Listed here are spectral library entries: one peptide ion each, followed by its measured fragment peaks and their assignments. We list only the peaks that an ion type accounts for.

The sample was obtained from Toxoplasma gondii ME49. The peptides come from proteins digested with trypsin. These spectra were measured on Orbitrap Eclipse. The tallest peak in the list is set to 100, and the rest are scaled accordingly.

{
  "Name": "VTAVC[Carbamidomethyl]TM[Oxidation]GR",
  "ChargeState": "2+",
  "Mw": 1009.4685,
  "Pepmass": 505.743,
  "mz_array": [112.086,133.043,143.118,145.097,171.112,173.091,173.128,175.119,183.112,201.123,232.140,254.150,272.162,320.629,370.165,405.683,416.226,480.224,576.256,632.300,640.254,675.323,739.323,746.361,810.359,847.407,911.406],
  "intensity_array": [8,6,18,8,6,16,44,20,43,28,5,55,14,13,15,5,9,24,50,12,100,32,50,77,81,18,27],
  "ion": ["R-NH3 immonium","C(cam) immonium","AV-CO internal","TA-CO internal","AV internal","TA internal","a2","y1","b2-H2O","b2","y2","b3-H2O","b3","y5 2+","y6 2+","y7 2+","y4-CH4SO","y4","y5-CH4SO","b6","y5","y6-CH4SO","y6","y7-CH4SO","y7","y8-CH4SO","y8"]
}
Certainty: 0.99